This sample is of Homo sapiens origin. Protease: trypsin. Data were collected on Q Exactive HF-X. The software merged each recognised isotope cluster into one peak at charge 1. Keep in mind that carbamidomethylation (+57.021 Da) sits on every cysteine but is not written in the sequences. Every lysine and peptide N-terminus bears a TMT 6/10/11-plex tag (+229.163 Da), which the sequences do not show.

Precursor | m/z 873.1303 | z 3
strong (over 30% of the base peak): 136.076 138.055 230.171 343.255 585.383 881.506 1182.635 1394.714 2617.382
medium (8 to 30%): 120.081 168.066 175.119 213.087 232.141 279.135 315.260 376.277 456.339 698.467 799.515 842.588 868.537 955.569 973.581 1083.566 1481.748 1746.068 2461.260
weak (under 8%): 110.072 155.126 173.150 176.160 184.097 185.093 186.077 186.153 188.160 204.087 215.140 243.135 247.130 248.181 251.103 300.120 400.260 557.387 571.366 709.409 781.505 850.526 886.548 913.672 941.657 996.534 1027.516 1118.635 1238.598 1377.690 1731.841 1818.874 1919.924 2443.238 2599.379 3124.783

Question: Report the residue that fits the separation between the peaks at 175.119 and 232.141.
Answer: The gap amounts to 57.022; the matching residue is glycine (G) at residue mass 57.021.

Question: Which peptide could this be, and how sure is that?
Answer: LLELTSSYSPDVSDYKEGR, probability 99%

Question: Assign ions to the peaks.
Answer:
| m/z | ion |
|---|---|
| 175.119 | y1 |
| 232.141 | y2 |
| 881.506 | y5 |
| 996.534 | y6 |
| 1083.566 | y7 |
| 1182.635 | y8 |
| 1394.714 | y10 |
| 1481.748 | y11 |
| 1731.841 | y13 |
| 1818.874 | y14 |
| 1919.924 | y15 |
| 343.255 | b1 |
| 456.339 | b2 |
| 585.383 | b3 |
| 698.467 | b4 |
| 799.515 | b5 |
| 886.548 | b6 |
| 973.581 | b7 |
| 1377.690 | y10-17 |
| 781.505 | b5-18 |
| 868.537 | b6-18 |
| 955.569 | b7-18 |
| 1118.635 | b8-18 |
| 315.260 | a1 |
| 557.387 | a3 |
| 2617.382 | precursor |
| 185.093 | int SP |
| 213.087 | int PD |
| 215.140 | int LT |
| 243.135 | int LE |
| 251.103 | int SY |
| 300.120 | int SPD |
| 136.076 | Imm-Y |
| 230.171 | cleaved tag |

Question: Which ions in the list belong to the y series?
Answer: y1, y2, y5, y6, y7, y8, y10, y11, y13, y14 and y15.